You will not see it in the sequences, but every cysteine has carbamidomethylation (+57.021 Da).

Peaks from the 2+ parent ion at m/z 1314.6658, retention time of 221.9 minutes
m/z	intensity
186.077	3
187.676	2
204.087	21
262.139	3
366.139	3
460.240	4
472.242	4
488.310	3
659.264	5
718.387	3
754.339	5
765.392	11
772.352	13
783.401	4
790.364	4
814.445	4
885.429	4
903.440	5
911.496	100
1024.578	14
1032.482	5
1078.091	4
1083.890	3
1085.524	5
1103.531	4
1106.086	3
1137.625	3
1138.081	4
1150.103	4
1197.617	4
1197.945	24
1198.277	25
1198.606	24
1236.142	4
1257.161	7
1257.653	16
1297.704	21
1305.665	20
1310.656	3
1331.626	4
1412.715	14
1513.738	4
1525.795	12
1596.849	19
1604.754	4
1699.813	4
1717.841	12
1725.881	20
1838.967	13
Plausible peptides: {"DGSASGTTLLEALDCILPPTRPTDK": 0.99}
Modified residues: only the fixed ones
Molecular formula: C111H186N30O41S
Calculated monoisotopic mass: 2627.3112 Da
Intensity explained: 72%
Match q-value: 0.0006
Organism: Mus musculus
Measured neutral mass: 2627.317 Da
Labelled peaks: 262.139 [y2] | 460.240 [y4] | 659.264 [b8-H2O] | 772.352 [b9-H2O] | 790.364 [b9] | 814.445 [y7] | 885.429 [b10-H2O] | 903.440 [b10] | 911.496 [y8] | 1024.578 [y9] | 1032.482 [b11] | 1085.524 [b12-H2O] | 1103.531 [b12] | 1106.086 [y20++] | 1198.606 [b13-H2O] | 1257.161 [y24++] | 1257.653 [y24++ isotope] | 1297.704 [y11] | 1305.665 [precursor-H2O++] | 1331.626 [b14] | 1412.715 [y12] | 1525.795 [y13] | 1596.849 [y14] | 1604.754 [b16] | 1699.813 [b17-H2O] | 1717.841 [b17] | 1725.881 [y15] | 1838.967 [y16]

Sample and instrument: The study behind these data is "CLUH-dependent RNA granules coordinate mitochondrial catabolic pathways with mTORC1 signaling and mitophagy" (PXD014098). Organism of origin: Mus musculus. Protease used: trypsin. Measured on Q Exactive (HCD).